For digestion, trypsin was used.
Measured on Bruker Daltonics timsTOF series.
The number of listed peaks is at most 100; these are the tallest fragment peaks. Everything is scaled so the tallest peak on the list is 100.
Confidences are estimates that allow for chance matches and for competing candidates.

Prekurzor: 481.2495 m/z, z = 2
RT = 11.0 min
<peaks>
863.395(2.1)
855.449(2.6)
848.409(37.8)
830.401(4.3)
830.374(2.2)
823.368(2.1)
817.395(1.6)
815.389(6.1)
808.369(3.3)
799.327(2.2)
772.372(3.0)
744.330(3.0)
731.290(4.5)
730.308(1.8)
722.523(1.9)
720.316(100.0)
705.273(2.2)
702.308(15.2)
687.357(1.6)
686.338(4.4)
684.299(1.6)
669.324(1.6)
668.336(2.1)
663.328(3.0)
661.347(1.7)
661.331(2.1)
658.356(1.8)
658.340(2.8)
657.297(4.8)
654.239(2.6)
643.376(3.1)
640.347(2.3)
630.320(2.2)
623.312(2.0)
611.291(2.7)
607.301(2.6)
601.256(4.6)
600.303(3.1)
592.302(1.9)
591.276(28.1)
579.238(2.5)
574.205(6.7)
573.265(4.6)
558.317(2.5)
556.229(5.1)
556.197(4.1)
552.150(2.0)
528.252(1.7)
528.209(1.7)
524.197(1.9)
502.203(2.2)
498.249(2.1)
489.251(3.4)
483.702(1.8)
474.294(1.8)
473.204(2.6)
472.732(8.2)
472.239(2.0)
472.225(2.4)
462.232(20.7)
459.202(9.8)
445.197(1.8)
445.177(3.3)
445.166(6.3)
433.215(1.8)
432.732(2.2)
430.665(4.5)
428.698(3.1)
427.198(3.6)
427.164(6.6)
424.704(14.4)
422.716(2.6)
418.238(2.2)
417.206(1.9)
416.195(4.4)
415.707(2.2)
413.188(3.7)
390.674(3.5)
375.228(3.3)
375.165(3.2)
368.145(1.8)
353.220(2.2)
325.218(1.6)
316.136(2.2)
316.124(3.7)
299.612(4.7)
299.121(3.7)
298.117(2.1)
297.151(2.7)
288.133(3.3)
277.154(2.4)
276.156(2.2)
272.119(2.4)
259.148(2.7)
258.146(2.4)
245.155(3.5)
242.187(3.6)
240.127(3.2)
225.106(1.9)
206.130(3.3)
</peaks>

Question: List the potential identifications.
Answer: LKEEWEK (confidence 99%)

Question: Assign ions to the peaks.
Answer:
- b2, 242.187
- y2-H2O, 258.146
- y2, 276.156
- b3-H2O, 353.220
- y6-H2O^2, 415.707
- y6-NH3^2, 416.195
- y6^2, 424.704
- internal EEW, 445.166
- y3-NH3, 445.197
- y3, 462.232
- prec-H2O^2, 472.239
- prec-NH3^2, 472.732
- y4-H2O, 573.265
- y4, 591.276
- a5, 658.356
- b5-H2O, 668.336
- b5-NH3, 669.324
- b5, 686.338
- y5-H2O, 702.308
- y5, 720.316
- b6, 815.389
- y6-H2O, 830.401
- y6, 848.409

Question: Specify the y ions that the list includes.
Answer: y2, y3, y4, y5 and y6.